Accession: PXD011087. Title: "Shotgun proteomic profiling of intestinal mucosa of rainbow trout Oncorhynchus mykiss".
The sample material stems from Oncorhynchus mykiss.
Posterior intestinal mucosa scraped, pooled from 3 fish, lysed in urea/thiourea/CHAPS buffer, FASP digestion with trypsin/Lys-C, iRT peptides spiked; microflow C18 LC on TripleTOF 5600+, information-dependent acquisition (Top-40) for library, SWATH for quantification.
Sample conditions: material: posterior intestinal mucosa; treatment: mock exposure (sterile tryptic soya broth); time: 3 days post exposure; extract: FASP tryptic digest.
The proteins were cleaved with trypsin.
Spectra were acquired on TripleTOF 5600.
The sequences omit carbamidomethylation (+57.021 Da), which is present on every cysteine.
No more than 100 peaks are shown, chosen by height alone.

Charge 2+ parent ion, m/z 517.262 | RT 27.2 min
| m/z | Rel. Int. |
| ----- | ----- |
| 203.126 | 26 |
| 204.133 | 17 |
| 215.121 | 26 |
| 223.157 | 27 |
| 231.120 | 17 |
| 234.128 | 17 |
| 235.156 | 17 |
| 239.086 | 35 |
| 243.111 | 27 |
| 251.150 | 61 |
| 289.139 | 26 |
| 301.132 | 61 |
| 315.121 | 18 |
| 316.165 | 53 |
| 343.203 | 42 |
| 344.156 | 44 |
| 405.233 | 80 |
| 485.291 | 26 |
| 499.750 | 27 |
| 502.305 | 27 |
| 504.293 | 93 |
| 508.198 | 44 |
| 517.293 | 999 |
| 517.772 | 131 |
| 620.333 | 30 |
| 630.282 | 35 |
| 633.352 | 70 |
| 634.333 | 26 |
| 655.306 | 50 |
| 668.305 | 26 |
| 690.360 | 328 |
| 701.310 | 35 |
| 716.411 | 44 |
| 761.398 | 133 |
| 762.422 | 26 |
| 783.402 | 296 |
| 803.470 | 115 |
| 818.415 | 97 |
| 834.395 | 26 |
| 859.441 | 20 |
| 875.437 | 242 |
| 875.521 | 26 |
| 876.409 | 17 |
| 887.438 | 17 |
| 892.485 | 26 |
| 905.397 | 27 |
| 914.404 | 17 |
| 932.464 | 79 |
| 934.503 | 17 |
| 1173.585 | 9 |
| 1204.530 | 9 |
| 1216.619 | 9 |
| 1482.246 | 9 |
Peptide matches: {"TGGGAGEVVMR": "90%"}
PTMs: none
Molecular formula: C41H72N14O15S
Calculated mass: 1032.5022 Da
Explained intensity: 30%
Bond coverage: 7 of 10
Residues whose order the peaks leave open: G6-E7, V9-R11
Fragment annotation:
mz,ion
690.36,y6
875.44,y9
761.40,y7
818.42,y8
504.29,y4
405.23,y3
932.46,y10
344.16,b5
243.11,GGGA internal